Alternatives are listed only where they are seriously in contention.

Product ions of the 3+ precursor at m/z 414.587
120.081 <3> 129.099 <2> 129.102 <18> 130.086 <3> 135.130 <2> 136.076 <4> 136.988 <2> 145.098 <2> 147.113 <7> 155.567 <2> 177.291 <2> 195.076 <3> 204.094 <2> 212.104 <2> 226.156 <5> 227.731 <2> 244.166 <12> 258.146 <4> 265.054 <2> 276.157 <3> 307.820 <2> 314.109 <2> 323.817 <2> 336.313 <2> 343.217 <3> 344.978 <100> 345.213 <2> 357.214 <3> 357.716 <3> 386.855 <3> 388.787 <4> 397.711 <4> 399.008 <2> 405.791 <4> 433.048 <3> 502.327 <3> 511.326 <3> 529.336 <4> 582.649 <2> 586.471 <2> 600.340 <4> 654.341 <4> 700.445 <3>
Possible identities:
* LKKDDIALTPK, 99%
Calculated mass: 1240.7391 Da
Share of listed intensity explained: 25%
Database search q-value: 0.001
Source protein: DNA repair protein rhp16, putative (PBANKA_1463700, A0A509AWK1)
Position in protein: 44-54
Precursor neutral mass: 1240.739 Da
Order taken from the database: L1-D5, A7-L8
Assigned peaks: 129.102 y1-H2O, 130.086 y1-NH3, 147.113 y1, 226.156 y2-H2O, 244.166 y2, 345.213 y3, 357.214 b6(2+), 511.326 y5-H2O, 529.336 y5, 600.340 b5

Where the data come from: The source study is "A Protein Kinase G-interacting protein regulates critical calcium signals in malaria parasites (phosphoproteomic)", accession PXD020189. The sample was taken from Plasmodium berghei ANKA. Sample details: strain: ANKA. Enzymatic digestion was performed using trypsin. Mass spectrometer: Orbitrap Fusion Lumos.